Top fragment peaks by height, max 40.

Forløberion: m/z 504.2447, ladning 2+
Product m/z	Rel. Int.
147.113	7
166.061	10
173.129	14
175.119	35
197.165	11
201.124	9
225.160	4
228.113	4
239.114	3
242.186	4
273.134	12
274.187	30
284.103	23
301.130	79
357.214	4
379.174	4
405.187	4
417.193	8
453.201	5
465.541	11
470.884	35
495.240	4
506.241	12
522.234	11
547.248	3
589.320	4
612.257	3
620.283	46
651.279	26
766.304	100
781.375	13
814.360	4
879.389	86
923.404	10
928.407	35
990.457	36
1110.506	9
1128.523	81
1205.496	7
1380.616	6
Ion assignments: 766.304: y6 | 879.389: y7 | 175.119: y1 | 651.279: y5 | 522.234: y4 | 417.193: b7 2+ | 242.186: b2 | 357.214: b3 | 225.160: b2-NH3 | 495.240: prec-H2O 2+
Peptide matches:
1. KLDEMTDR 0.99
Modified residues: none | Theoretical neutral mass: 1006.4753 Da | Matched intensity: 35% | Bond coverage: 5 of 7 | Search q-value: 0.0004 | Source protein: Probable ATP-dependent RNA helicase DDX23 (Ddx23, D3Z0M9) | Location: 360-367 | Species: Mus musculus | Order taken from the database: M5-D7

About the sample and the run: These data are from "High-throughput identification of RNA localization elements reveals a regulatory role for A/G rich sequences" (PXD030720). The sample under study is from Mus musculus. The sample: material: RNA pull-down eluate from differentiated neuronal cell lysate; extract: desthiobiotinylated RNA affinity purification. Enzyme: trypsin. The mass spectrometer was Q Exactive HF. The peak lists were processed by MaxQuant, which moves fragments of known charge to their 1+ m/z.